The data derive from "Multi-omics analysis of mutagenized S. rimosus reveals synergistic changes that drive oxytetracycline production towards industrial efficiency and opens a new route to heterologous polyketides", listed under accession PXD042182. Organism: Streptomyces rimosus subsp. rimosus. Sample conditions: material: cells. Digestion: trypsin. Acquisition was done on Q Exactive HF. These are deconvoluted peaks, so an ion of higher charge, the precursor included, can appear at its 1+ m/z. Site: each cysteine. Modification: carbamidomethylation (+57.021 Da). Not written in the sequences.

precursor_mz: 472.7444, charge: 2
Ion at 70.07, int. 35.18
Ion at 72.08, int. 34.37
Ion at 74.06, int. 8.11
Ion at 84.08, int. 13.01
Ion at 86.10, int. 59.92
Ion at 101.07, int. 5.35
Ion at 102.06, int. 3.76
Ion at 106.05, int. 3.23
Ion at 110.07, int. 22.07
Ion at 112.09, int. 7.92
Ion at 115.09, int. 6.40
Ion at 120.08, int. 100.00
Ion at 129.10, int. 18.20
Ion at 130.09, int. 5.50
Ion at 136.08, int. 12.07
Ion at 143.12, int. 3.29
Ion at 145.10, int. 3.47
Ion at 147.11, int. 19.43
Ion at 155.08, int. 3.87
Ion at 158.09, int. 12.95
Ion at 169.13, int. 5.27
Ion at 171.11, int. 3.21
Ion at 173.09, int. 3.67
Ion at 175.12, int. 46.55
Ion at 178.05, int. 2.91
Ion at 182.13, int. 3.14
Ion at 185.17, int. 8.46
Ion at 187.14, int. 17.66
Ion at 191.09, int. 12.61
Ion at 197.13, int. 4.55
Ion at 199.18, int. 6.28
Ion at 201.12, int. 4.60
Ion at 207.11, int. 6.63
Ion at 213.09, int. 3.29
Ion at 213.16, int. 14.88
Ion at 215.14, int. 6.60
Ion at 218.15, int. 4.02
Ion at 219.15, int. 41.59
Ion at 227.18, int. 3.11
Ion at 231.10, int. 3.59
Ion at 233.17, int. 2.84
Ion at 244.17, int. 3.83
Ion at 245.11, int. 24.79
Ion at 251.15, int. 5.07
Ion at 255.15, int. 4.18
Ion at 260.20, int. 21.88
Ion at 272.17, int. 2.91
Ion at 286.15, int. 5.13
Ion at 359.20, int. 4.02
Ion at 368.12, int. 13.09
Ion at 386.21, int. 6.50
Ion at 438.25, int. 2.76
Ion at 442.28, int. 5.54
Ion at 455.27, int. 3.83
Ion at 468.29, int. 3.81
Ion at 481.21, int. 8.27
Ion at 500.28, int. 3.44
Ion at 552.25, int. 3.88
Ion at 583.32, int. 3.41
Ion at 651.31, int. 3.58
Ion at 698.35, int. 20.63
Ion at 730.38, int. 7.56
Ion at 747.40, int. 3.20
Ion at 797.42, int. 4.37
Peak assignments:
y1 +K: 147.11
y2 +A: 218.15
y4 +HL: 468.29
y5 +D: 583.32
y6 +D: 698.35
y7 +V: 797.42
y1-H2O: 129.10
y1-NH3: 130.09
y2-NH3: 201.12
a2: 219.15
int HL: 251.15
int DDH: 368.12
int DDHL: 481.21
imm V: 72.08
imm K-NH3: 84.08
imm L/I: 86.10
imm H: 110.07
imm F: 120.08
Possible sequences:
1. FVDDHLAK 90%
PTMs: none; Monoisotopic mass: 943.4763 Da; Precursor mass error: -2.2 ppm; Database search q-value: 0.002; Taxon: Streptomyces rimosus; Observed mass: 943.474 Da; Cleavage: one end was not made by the enzyme; Residues whose order the peaks leave open: H5-L6